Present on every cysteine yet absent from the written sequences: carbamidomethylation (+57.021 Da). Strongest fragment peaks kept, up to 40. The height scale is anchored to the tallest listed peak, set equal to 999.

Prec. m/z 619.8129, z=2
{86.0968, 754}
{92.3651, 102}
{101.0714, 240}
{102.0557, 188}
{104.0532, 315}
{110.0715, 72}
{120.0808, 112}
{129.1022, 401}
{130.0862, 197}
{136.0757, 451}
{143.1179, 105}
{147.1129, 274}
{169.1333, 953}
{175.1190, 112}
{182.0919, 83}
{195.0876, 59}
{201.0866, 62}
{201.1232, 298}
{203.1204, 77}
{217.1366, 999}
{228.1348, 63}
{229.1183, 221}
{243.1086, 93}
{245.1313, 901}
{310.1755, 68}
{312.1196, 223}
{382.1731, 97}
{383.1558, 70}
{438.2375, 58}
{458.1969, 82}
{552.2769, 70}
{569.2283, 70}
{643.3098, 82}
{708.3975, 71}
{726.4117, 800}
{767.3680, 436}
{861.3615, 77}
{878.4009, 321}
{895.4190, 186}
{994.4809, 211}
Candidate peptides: {"LMVQGSANQYK": 0.99}
Modifications: none | Precursor error: -1.0 ppm | Explained intensity: 58% | Precursor neutral mass: 1237.611 Da
Assignments:
{86.0968, 754} <imm L/I>
{92.3651, 102} <?>
{101.0714, 240} <imm Q>
{102.0557, 188} <?>
{104.0532, 315} <imm M>
{110.0715, 72} <?>
{120.0808, 112} <?>
{129.1022, 401} <y_1-H2O>
{130.0862, 197} <y_1-NH3>
{136.0757, 451} <imm Y>
{143.1179, 105} <?>
{147.1129, 274} <y_1>
{169.1333, 953} <?>
{175.1190, 112} <?>
{182.0919, 83} <?>
{195.0876, 59} <?>
{201.0866, 62} <?>
{201.1232, 298} <?>
{203.1204, 77} <?>
{217.1366, 999} <a_2>
{228.1348, 63} <int(VQ)>
{229.1183, 221} <?>
{243.1086, 93} <int(NQ)>
{245.1313, 901} <b_2>
{310.1755, 68} <y_2>
{312.1196, 223} <?>
{382.1731, 97} <?>
{383.1558, 70} <?>
{438.2375, 58} <y_3>
{458.1969, 82} <?>
{552.2769, 70} <y_4>
{569.2283, 70} <?>
{643.3098, 82} <?>
{708.3975, 71} <?>
{726.4117, 800} <?>
{767.3680, 436} <y_7>
{861.3615, 77} <?>
{878.4009, 321} <y_8-NH3>
{895.4190, 186} <y_8>
{994.4809, 211} <?>

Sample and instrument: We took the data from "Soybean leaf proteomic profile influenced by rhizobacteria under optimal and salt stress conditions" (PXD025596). Species: Glycine max. Peptides were generated by digestion with trypsin. Instrument | Q Exactive HF.